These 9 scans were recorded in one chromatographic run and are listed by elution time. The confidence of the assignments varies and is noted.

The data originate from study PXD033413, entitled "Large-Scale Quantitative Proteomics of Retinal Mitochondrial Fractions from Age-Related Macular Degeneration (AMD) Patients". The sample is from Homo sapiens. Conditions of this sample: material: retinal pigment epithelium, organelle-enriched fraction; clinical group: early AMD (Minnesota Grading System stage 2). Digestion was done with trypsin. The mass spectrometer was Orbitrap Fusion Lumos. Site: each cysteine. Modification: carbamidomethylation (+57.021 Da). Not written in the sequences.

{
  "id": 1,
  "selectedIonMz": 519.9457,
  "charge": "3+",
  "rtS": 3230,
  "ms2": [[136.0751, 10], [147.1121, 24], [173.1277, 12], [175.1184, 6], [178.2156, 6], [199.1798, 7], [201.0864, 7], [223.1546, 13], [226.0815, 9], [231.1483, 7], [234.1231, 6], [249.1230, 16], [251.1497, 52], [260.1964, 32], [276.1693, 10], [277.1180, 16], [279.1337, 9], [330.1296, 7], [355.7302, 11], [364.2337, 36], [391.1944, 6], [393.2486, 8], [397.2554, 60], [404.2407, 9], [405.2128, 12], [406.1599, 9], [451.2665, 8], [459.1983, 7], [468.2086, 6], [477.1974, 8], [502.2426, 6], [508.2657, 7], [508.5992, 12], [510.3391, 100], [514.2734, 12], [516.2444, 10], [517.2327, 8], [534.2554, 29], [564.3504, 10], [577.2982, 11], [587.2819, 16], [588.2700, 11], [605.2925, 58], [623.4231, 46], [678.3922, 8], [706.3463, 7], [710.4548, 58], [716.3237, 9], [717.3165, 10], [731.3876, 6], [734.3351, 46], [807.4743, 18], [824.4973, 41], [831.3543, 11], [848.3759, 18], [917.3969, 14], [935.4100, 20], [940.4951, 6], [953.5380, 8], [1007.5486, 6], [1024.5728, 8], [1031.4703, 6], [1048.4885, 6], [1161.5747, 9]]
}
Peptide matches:
#1 KFEEAENSLLHLK (99%)
Specificity: one end was not made by the enzyme
Fragment annotation:
mz,ion
147.1121,y1
260.1964,y2
397.2554,y3
510.3391,y4
623.4231,y5
710.4548,y6
355.7302,y6^2+
824.4973,y7
953.5380,y8
1024.5728,y9
276.1693,b2
405.2128,b3
534.2554,b4
605.2925,b5
734.3351,b6
848.3759,b7
935.4100,b8
468.2086,b8^2+
1048.4885,b9
1161.5747,b10
807.4743,y7-17
404.2407,y7-17^2+
1007.5486,y9-17
516.2444,b4-18
517.2327,b4-17
587.2819,b5-18
588.2700,b5-17
716.3237,b6-18
831.3543,b7-17
917.3969,b8-18
459.1983,b8-18^2+
1031.4703,b9-17
577.2982,a5
514.2734,precursor-17^3+
201.0864,internal EA
223.1546,internal LH-28
249.1230,internal FE-28
251.1497,internal LH
277.1180,internal FE
330.1296,internal EEA
364.2337,internal LLH
406.1599,internal FEE
451.2665,internal SLLH
477.1974,internal FEEA

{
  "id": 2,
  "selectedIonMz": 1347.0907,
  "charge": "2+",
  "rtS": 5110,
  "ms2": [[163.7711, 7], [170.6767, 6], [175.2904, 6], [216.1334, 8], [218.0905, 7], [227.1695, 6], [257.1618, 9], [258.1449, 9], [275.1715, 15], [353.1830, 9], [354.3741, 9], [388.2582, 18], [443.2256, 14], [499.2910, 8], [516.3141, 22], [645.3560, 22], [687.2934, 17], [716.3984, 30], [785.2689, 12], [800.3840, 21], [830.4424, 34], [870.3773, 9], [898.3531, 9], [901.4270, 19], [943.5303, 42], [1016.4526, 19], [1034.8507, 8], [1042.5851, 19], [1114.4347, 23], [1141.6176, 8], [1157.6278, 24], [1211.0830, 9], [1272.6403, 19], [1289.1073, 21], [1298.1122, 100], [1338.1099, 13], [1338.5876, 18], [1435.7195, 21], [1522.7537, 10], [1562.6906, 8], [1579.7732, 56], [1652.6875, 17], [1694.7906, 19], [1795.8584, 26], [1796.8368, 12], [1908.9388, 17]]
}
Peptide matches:
#1 SSKS(ph)AEDLTDGSYDDVLNAEQLQK (80%)
#2 SS(ph)KSAEDLTDGSYDDVLNAEQLQK (10%)
Fragment annotation under the best match:
mz,ion
275.1715,y2
388.2582,y3
516.3141,y4
645.3560,y5
716.3984,y6
830.4424,y7
943.5303,y8
1042.5851,y9
1157.6278,y10
1272.6403,y11
1435.7195,y12
1522.7537,y13
1579.7732,y14
1694.7906,y15
1795.8584,y16
1908.9388,y17
785.2689,b7
898.3531,b8
1114.4347,b10
257.1618,y2-18
258.1449,y2-17
499.2910,y4-17
1211.0830,y22-98^2+
443.2256,b5-98
687.2934,b7-98
800.3840,b8-98
901.4270,b9-98
1016.4526,b10-98
1652.6875,b16-98
1298.1122,precursor-98^2+
1338.1099,precursor-18^2+
1338.5876,precursor-17^2+

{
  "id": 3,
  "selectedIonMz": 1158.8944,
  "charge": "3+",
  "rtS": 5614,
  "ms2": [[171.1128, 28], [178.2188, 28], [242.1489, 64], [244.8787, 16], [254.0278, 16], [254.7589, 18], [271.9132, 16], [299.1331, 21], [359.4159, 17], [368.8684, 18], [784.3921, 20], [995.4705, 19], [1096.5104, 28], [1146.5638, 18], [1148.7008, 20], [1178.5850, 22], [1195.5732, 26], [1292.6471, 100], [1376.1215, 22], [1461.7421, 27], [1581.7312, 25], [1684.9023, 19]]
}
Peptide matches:
#1 GLAAPSNLSMNQTLEGHSGSVQVVTWNEQYQK selected as M+1 (55%)
Fragment annotation:
mz,ion
995.4705,y7
1096.5104,y8
1195.5732,y9
171.1128,b2
242.1489,b3
299.1331,internal PSN

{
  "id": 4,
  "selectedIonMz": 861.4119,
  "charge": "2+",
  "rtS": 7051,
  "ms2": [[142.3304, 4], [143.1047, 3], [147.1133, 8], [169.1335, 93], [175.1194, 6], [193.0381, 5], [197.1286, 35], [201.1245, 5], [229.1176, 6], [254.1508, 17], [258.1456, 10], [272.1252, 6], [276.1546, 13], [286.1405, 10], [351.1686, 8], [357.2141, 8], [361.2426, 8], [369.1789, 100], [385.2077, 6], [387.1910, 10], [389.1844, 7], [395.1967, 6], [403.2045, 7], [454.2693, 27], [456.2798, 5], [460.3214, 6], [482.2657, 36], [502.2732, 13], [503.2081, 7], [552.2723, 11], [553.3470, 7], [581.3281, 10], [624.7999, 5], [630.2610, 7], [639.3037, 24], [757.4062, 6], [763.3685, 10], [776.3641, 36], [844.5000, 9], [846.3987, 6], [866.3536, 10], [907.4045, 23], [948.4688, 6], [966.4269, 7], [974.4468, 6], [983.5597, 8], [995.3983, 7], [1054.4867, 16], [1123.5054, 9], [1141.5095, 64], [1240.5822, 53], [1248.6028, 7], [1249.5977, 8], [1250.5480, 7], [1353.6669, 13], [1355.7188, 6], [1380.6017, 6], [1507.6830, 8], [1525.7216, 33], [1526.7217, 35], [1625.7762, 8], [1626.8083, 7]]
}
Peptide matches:
#1 PVGDIVSFMHSFEEK (99%)
Specificity: one end was not made by the enzyme
Fragment annotation:
mz,ion
147.1133,y1
276.1546,y2
552.2723,y4
639.3037,y5
776.3641,y6
907.4045,y7
1054.4867,y8
1141.5095,y9
1240.5822,y10
1353.6669,y11
1525.7216,y13
763.3685,y13^2+
197.1286,b2
254.1508,b3
369.1789,b4
482.2657,b5
581.3281,b6
258.1456,y2-18
387.1910,y3-18
1123.5054,y9-18
1507.6830,y13-18
351.1686,b4-18
169.1335,a2
454.2693,a5
272.1252,internal VGD
286.1405,internal GDI
503.2081,internal SFMH
1526.7217,y13 isotope

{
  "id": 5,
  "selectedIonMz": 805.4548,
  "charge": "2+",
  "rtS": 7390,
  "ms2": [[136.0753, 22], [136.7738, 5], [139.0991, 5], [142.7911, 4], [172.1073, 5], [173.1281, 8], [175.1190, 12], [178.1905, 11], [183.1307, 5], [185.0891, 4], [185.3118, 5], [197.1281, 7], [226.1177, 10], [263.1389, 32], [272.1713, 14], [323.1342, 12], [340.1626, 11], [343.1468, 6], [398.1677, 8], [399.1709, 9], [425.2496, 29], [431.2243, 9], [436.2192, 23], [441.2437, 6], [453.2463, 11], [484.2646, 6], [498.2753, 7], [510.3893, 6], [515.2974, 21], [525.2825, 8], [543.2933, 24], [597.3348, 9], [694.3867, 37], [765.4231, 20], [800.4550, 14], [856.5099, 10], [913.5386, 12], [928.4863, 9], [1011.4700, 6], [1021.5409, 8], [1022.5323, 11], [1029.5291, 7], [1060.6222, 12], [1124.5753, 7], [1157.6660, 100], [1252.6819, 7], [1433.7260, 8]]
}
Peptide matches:
#1 KNN(-nh3)LPFLTNVTLPR (50%)
#2 KN(-nh3)NLPFLTNVTLPR (25%)
Fragment annotation under the best match:
mz,ion
175.1190,y1
272.1713,y2
800.4550,y7
913.5386,y8
1060.6222,y9
1157.6660,y10
340.1626,b3
453.2463,b4
226.1177,b2-17
323.1342,b3-17
436.2192,b4-17
425.2496,a4

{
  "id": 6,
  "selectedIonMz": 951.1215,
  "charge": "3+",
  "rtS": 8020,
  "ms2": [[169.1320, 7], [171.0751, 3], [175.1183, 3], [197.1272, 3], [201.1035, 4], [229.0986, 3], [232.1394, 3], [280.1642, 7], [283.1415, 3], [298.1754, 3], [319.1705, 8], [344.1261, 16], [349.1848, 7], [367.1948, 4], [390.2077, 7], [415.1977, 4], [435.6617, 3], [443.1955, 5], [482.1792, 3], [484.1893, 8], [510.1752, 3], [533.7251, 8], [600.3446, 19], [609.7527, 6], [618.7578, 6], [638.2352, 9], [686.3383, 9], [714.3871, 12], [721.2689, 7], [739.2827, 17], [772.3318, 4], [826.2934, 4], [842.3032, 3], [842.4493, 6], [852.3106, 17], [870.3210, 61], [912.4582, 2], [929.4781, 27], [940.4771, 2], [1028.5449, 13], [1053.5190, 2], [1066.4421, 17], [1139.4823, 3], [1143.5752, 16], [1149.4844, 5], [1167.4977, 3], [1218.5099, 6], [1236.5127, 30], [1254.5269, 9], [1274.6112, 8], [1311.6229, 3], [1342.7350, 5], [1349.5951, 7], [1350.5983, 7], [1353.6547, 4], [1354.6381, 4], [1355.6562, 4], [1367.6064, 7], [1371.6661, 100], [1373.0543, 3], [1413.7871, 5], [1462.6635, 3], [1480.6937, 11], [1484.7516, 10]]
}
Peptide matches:
#1 CQ(-nh3)THQTMPVTSILPMDVSQNPLASGR (60%)
#2 CQTHQ(-nh3)TMPVTSILPMDVSQNPLASGR (15%)
Fragment annotation under the best match:
mz,ion
175.1183,y1
232.1394,y2
319.1705,y3
390.2077,y4
600.3446,y6
714.3871,y7
842.4493,y8
929.4781,y9
1028.5449,y10
1143.5752,y11
1274.6112,y12
1371.6661,y13
686.3383,y13^2+
1484.7516,y14
510.1752,b4
638.2352,b5
739.2827,b6
870.3210,b7
435.6617,b7^2+
484.1893,b8^2+
1066.4421,b9
533.7251,b9^2+
1167.4977,b10
1254.5269,b11
1367.6064,b12
1480.6937,b13
349.1848,y7-17^2+
912.4582,y9-17
1353.6547,y13-18
1354.6381,y13-17
721.2689,b6-18
852.3106,b7-18
1149.4844,b10-18
1236.5127,b11-18
618.7578,b11-18^2+
1349.5951,b12-18
1462.6635,b13-18
482.1792,a4
169.1320,internal PV-28
197.1272,internal PV
201.1035,internal MP-28
229.0986,internal MP
280.1642,internal PVT-18
298.1754,internal PVT
344.1261,internal PMD
443.1955,internal PMDV
1350.5983,b12-18 isotope

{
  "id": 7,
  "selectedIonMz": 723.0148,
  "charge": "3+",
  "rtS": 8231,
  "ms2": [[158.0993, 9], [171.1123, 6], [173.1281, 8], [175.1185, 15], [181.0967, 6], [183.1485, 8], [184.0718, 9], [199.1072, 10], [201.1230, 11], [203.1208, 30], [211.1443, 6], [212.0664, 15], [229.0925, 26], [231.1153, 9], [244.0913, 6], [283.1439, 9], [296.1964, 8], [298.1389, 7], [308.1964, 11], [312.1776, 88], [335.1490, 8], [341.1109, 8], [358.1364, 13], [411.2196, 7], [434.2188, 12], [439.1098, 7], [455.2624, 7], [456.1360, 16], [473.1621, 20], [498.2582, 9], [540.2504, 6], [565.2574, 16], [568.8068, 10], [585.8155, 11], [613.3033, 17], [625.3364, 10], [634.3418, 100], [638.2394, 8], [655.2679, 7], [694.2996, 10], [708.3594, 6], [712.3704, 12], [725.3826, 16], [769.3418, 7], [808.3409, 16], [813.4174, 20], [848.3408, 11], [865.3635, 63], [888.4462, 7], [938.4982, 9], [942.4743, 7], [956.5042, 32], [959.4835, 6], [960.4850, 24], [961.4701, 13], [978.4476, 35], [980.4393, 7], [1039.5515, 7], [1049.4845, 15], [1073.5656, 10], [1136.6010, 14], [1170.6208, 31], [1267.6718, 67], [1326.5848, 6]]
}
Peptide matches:
#1 MVPTIN(deam)AINYALGNEMVCR (85%)
#2 MVPTINAIN(deam)YALGNEMVCR (10%)
Fragment annotation under the best match:
mz,ion
175.1185,y1
335.1490,y2
434.2188,y3
565.2574,y4
694.2996,y5
808.3409,y6
865.3635,y7
978.4476,y8
1049.4845,y9
1326.5848,y11
231.1153,b2
848.3408,y7-17
203.1208,a2
498.2582,internal PTIN(deam)A

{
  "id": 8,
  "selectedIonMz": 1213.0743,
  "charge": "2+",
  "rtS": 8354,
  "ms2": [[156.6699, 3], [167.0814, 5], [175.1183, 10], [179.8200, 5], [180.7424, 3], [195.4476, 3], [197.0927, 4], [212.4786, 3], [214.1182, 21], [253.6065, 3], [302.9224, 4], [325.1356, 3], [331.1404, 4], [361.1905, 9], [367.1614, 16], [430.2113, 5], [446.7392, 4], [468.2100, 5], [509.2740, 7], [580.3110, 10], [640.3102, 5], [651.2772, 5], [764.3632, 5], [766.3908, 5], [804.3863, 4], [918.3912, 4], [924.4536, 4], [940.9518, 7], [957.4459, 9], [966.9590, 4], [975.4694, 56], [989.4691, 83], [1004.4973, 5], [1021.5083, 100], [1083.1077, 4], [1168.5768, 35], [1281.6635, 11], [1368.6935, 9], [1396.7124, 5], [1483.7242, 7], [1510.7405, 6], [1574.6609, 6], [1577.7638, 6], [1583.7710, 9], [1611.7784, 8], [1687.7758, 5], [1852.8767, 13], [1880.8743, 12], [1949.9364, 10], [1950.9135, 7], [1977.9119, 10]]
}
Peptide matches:
#1 VNFSPPGDT(fo)NSLFPGTWYLER (35%)
#2 VNFSPPGDTNS(fo)LFPGTWYLER (30%)
Fragment annotation under the best match:
mz,ion
175.1183,y1
580.3110,y4
766.3908,y5
924.4536,y7
1021.5083,y8
1168.5768,y9
1281.6635,y10
1368.6935,y11
1611.7784,y13
1880.8743,y16
940.9518,y16^2+
1977.9119,y17
989.4691,y17^2+
214.1182,b2
361.1905,b3
197.0927,b2-17
430.2113,b4-18
367.1614,internal PPGD

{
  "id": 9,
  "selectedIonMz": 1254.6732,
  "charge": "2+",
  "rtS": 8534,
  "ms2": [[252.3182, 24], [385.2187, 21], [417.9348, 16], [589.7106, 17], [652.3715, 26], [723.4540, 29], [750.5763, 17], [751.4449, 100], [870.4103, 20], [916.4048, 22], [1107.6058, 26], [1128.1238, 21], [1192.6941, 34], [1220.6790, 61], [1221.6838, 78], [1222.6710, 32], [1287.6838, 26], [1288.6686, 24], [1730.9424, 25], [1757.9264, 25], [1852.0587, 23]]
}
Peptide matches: no confident match